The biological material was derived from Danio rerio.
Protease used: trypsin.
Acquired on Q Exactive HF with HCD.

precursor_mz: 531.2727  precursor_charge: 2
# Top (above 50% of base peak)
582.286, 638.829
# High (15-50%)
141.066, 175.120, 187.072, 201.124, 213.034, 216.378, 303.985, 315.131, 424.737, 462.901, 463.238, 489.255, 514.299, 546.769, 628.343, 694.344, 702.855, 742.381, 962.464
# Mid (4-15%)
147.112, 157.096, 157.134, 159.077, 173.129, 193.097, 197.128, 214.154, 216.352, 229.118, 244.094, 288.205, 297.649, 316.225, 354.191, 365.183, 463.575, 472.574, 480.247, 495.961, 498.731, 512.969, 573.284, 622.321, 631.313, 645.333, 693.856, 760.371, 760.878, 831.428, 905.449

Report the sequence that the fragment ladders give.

Neutral mass 1060.531 Da (precursor m/z 531.2727, 2+).

Stepping through the y ions from the C-terminus, beginning from water plus a proton (19.018):
y1 175.120: +156.102 = R
y2 288.205: +113.085 = L/I
y4 514.299: +226.094 = maybe E + P; order not shown
y5 628.343: +114.044 = N
y6 742.381: +114.038 = N
y7 905.449: +163.068 = Y
y8 962.464: +57.015 = G
End of the y ladder to MH+: 99.07 = V

These singly charged ions give only part of the sequence: VGYNN[gap 226.094]LR. Read L as L or I.

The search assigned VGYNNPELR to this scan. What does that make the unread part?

226.094 Da is PE, whose residues add up to 226.095.
Total: 1060.530 Da calculated, 1060.531 Da from the precursor.

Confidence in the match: 99%
Annotated peaks: y1 175.120; y2 288.205; y4 514.299; y5 628.343; y6 742.381; y7 905.449; y8 962.464; b2 157.096